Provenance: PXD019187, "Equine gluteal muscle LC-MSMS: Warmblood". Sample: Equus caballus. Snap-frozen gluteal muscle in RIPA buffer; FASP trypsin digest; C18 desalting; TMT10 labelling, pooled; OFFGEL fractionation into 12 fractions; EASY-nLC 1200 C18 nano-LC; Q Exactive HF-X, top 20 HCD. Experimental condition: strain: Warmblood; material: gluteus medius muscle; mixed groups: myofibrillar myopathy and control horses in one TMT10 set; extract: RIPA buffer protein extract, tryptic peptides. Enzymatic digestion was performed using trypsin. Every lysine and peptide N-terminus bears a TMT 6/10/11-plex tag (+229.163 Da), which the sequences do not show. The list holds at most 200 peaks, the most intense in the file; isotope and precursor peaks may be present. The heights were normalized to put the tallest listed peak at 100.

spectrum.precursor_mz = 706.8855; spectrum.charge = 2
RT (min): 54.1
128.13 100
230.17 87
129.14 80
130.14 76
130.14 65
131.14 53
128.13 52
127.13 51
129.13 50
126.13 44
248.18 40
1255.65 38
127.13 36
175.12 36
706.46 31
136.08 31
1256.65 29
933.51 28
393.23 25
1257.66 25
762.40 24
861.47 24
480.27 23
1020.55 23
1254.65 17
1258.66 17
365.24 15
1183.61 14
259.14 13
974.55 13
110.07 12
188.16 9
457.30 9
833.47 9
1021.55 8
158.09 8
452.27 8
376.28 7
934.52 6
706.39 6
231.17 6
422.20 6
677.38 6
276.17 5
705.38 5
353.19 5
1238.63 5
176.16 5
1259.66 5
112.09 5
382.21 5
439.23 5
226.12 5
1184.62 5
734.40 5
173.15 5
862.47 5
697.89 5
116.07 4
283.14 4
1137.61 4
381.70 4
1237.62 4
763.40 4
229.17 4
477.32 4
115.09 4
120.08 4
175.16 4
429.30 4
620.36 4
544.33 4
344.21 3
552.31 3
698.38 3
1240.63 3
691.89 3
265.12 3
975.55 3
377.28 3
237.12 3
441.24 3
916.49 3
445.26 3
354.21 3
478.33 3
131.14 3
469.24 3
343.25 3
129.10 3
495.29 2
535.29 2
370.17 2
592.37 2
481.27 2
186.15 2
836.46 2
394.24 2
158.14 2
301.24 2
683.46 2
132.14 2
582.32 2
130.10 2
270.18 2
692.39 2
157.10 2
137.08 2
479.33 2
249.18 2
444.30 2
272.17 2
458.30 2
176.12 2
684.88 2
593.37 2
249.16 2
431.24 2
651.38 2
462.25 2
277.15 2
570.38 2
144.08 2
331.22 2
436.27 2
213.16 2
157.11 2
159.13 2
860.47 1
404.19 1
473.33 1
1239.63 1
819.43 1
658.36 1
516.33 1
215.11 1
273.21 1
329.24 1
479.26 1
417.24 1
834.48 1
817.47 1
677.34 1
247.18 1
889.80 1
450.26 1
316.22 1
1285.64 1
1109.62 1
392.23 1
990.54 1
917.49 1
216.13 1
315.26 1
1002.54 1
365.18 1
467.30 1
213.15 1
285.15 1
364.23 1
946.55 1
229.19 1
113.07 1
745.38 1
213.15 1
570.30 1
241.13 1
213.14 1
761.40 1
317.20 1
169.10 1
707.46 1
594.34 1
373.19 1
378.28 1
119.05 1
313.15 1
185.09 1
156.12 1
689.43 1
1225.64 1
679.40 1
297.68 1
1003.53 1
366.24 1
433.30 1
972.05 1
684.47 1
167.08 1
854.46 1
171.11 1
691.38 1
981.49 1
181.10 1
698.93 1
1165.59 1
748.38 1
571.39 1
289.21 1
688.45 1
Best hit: YSPQGVLYTR
ID confidence: 99%
Monoisotopic mass: 1411.7663 Da; Mass error: -6.9 ppm; Intensity explained: 71%; Bonds covered: 8 of 9; Residues the ladder does not order: Q4-G5
Fragment ions: Imm-R-NH3 at 112.09, tag reporter at 126.13, tag reporter at 127.13, tag reporter at 127.13, tag reporter at 128.13, tag reporter at 128.13, internal GV-CO at 129.10, tag reporter at 129.13, tag reporter at 129.14, tag reporter at 130.14, tag reporter at 130.14, tag reporter at 131.14, tag reporter at 131.14, tag reporter isotope at 132.14, Imm-Y at 136.08, Imm-Y isotope at 137.08, internal GV at 157.10, y1-H2O at 157.11, y1-NH3 at 158.09, internal SP-H2O at 167.08, y1 at 175.12, y1 isotope at 176.12, internal SP at 185.09, internal VL at 213.16, internal PQ at 226.12, intact tag at 230.17, intact tag isotope at 231.17, internal YT-CO at 237.12, internal LY-CO at 249.16, y2-NH3 at 259.14, internal YT at 265.12, internal GVL at 270.18, y2 at 276.17, internal LY at 277.15, internal PQG at 283.14, internal QGV at 285.15, internal SPQ at 313.15, a1 at 365.24, a1 isotope at 366.24, internal SPQG at 370.17, internal PQGV at 382.21, b1 at 393.23, b1 isotope at 394.24, y3-NH3 at 422.20, y3 at 439.23, a2 at 452.27, b2-H2O at 462.25, b2 at 480.27, b2 isotope at 481.27, internal PQGVL at 495.29, y4-NH3 at 535.29, y4 at 552.31, y5 at 651.38, internal PQGVLY at 658.36, y6-NH3 at 691.38, p-H2O 2+ at 697.89, p-H2O 2+ isotope at 698.38, a5 at 734.40, b5-NH3 at 745.38, b5 at 762.40, b5 isotope at 763.40, y7-NH3 at 819.43, a6 at 833.47, a6 isotope at 834.48, y7 at 836.46, b6 at 861.47, b6 isotope at 862.47, y8-NH3 at 916.49, y8-NH3 isotope at 917.49, y8 at 933.51, y8 isotope at 934.52, a7 at 946.55, b7 at 974.55, b7 isotope at 975.55, y9-H2O at 1002.54, y9-H2O isotope at 1003.53, y9 at 1020.55, y9 isotope at 1021.55, a8 at 1109.62, b8 at 1137.61